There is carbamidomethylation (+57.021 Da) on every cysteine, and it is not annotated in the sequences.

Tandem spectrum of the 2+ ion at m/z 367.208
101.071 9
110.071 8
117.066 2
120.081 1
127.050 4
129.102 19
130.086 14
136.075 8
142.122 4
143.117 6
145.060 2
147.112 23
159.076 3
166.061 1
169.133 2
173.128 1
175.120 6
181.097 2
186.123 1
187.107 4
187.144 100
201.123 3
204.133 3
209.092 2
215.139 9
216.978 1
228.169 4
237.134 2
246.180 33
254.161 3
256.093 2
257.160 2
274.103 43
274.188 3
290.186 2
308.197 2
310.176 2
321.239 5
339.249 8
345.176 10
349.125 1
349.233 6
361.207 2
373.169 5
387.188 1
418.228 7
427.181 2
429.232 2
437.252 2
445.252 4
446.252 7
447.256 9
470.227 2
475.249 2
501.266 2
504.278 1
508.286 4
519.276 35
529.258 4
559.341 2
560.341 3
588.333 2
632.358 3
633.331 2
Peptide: TLTGDVK (99%)
Mods: none | Elemental formula: C31H56N8O12 | Monoisotopic mass: 732.4018 Da | Share of listed intensity explained: 65% | Bond coverage: 6 of 6 | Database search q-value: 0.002 | Observed mass: 732.401 Da
Labelled peaks: y1-H2O+ 129.102, y1-NH3+ 130.086, y1+ 147.112, int. TG 159.076, a2+ 187.144, b2+ 215.139, y2-H2O+ 228.169, y2+ 246.180, int. TGD-H2O 256.093, int. TGD 274.103, y3+ 361.207, int. TGDV 373.169, int. LTGD 387.188, y4+ 418.228, b5-H2O+ 470.227, y5-H2O+ 501.266, y5+ 519.276, y6+ 632.358

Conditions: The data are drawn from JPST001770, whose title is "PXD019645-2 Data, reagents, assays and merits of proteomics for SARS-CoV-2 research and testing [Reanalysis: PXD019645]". Digestion: trypsin. The mass spectrometer used for acquisition was Orbitrap Fusion Lumos.